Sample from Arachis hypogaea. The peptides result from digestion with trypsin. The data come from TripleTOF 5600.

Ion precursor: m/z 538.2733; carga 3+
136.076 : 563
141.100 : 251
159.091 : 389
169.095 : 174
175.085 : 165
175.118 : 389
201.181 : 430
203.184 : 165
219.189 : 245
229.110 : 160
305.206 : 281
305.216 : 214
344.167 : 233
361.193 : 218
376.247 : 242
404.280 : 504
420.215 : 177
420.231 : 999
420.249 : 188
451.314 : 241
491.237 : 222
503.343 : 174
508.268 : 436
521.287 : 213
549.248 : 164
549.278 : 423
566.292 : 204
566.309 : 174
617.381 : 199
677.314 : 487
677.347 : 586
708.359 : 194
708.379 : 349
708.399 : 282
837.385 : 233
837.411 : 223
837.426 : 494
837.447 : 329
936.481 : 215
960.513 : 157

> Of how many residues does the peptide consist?
It contains 10 residues.

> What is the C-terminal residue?
It is arginine (R).

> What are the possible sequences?
[iTRAQ8plex]-DEQVESLFWR (confidence 0.99)

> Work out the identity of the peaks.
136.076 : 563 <none>
141.100 : 251 <none>
159.091 : 389 <immonium W>
169.095 : 174 <none>
175.085 : 165 <none>
175.118 : 389 <y1+>
201.181 : 430 <none>
203.184 : 165 <none>
219.189 : 245 <none>
229.110 : 160 <none>
305.206 : 281 <tag ion>
305.216 : 214 <none>
344.167 : 233 <y2-NH3+>
361.193 : 218 <y2+>
376.247 : 242 <none>
404.280 : 504 <none>
420.215 : 177 <none>
420.231 : 999 <b1+>
420.249 : 188 <none>
451.314 : 241 <none>
491.237 : 222 <y3-NH3+>
503.343 : 174 <none>
508.268 : 436 <y3+>
521.287 : 213 <a2+>
549.248 : 164 <none>
549.278 : 423 <b2+>
566.292 : 204 <none>
566.309 : 174 <none>
617.381 : 199 <none>
677.314 : 487 <none>
677.347 : 586 <b3+>
708.359 : 194 <none>
708.379 : 349 <y5+>
708.399 : 282 <none>
837.385 : 233 <none>
837.411 : 223 <none>
837.426 : 494 <y6+>
837.447 : 329 <none>
936.481 : 215 <y7+>
960.513 : 157 <none>